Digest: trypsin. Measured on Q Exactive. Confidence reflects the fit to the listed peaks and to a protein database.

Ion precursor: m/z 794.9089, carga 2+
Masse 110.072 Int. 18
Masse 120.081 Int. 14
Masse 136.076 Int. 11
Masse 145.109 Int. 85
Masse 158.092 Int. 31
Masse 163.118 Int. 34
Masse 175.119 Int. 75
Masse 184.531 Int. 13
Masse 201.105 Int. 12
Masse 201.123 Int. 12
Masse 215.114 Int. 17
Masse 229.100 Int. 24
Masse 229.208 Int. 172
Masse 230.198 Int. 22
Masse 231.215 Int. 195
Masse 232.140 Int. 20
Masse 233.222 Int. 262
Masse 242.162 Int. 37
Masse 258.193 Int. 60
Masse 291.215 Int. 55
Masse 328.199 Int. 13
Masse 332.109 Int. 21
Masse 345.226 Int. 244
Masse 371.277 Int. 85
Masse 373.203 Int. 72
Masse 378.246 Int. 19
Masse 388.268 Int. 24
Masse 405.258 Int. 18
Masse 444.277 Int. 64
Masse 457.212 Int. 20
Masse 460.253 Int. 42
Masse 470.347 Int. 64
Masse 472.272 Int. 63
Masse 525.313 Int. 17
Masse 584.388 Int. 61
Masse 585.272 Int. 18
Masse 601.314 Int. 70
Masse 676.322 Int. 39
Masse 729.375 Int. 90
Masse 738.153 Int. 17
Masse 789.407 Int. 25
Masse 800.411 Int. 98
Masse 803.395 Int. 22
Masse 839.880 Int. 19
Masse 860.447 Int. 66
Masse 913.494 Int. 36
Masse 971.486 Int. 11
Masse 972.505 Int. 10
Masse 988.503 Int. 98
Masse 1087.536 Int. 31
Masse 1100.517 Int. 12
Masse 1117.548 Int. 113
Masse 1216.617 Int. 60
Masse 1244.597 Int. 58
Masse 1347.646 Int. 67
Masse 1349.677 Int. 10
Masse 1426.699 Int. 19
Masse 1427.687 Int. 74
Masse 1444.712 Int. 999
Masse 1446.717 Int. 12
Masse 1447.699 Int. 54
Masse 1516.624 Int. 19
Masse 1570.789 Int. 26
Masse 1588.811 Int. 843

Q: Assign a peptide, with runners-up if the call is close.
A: [+144.1021]-PMVEQALSEDLGR
Assignment confidence: secure

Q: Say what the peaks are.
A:
intact tag	145.109
y1-NH3	158.092
y1	175.119
y2-NH3	215.114
y2	232.140
b1	242.162
y3-NH3	328.199
int(SED)	332.109
y3	345.226
b2	373.203
a3	444.277
y4	460.253
b3	472.272
b4	601.314
y6	676.322
b5	729.375
y7	789.407
b6	800.411
y8	860.447
b7	913.494
y9-NH3	971.486
y9	988.503
y10-NH3	1100.517
y10	1117.548
y11	1216.617
b10	1244.597
y12	1347.646
parent	1588.811

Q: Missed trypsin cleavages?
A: None present.

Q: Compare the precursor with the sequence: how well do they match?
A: The m/z calculates to 794.9097, so the error is -1.0 ppm.

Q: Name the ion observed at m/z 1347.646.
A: Assignment for m/z 1347.646: y12, i.e. the last 12 residues (MVEQALSEDLGR), charge 1+.